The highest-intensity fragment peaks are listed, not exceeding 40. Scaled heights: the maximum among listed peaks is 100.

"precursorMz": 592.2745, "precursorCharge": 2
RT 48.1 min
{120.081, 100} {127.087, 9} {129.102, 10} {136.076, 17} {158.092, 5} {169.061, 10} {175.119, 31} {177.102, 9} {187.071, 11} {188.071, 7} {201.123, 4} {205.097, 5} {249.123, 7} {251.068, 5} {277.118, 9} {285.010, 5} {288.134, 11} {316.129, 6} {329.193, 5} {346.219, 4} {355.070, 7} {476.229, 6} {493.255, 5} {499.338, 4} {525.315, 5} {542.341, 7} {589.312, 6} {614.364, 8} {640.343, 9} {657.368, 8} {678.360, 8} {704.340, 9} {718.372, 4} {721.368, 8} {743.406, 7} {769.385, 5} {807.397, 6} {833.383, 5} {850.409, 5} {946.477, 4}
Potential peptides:
- EGFEDLM[Oxidation]K[Carbamyl]R	0.90
Chemical formula: C49H78N14O18S
Calculated monoisotopic mass: 1182.5339 Da
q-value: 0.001
From protein: Glycine--tRNA ligase (PTSG_06128, F2UC11)
Protein positions: 60-68
Neutral mass: 1182.534 Da
Order not fixed by the main ion series: E1-G2, D5-L6
Matched peaks:
{120.081, 100}(immonium F) {127.087, 9}(?) {129.102, 10}(?) {136.076, 17}(?) {158.092, 5}(y1-NH3) {169.061, 10}(b2-H2O) {175.119, 31}(y1) {177.102, 9}(int(GF-CO)) {187.071, 11}(b2) {188.071, 7}(?) {201.123, 4}(?) {205.097, 5}(int(GF)) {249.123, 7}(int(FE-CO)) {251.068, 5}(?) {277.118, 9}(int(FE)) {285.010, 5}(?) {288.134, 11}(?) {316.129, 6}(b3-H2O) {329.193, 5}(y2-NH3) {346.219, 4}(y2) {355.070, 7}(?) {476.229, 6}(y3-NH3) {493.255, 5}(y3) {499.338, 4}(?) {525.315, 5}(?) {542.341, 7}(y4-CH4SO) {589.312, 6}(y4-NH3) {614.364, 8}(?) {640.343, 9}(?) {657.368, 8}(y5-CH4SO) {678.360, 8}(?) {704.340, 9}(y5-NH3) {718.372, 4}(?) {721.368, 8}(y5) {743.406, 7}(?) {769.385, 5}(?) {807.397, 6}(?) {833.383, 5}(y6-NH3) {850.409, 5}(y6) {946.477, 4}(?)

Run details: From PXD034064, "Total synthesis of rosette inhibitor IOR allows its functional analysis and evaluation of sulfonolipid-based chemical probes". Protease for the digest: trypsin.